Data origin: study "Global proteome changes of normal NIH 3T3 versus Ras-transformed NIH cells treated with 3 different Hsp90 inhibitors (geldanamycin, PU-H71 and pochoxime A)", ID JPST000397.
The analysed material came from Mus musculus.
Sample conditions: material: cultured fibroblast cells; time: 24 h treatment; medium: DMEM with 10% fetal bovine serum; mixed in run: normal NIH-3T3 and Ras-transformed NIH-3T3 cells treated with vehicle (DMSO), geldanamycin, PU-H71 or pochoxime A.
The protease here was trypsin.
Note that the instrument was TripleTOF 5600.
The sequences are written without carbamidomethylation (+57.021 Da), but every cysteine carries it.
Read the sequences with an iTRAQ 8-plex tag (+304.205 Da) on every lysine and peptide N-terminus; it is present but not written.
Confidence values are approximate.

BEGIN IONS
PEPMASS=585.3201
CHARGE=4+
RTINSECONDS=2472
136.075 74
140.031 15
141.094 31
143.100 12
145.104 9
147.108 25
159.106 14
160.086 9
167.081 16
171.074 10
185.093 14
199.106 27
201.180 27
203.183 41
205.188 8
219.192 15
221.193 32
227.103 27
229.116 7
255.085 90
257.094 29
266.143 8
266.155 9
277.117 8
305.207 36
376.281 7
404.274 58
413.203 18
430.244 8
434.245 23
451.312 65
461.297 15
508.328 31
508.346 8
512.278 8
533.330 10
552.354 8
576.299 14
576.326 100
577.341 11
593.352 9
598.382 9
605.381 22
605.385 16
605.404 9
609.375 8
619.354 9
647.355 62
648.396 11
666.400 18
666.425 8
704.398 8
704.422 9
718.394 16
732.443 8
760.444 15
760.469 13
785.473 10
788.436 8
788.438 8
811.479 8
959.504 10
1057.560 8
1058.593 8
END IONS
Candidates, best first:
  VGDAIPSVEVFEGEPGK [0.99]
PTMs: only the fixed ones
Elemental formula: C91[13C]14H168N24[15N]2O33
Precursor mass error: -7.0 ppm
Intensity explained: 31%
Bonds covered: 8 of 16
Protein: Peroxiredoxin-5, mitochondrial (Prdx5, P99029)
Taxon: Mus musculus
Order taken from the database: P6-E14
Peak labels: 305.207 = whole tag, 376.281 = a1, 404.274 = b1, 451.312 = y1, 461.297 = b2, 508.346 = y2, 576.326 = b3, 605.385 = y3, 647.355 = b4, 732.443 = a5, 760.444 = b5, 959.504 = y16-NH3^2+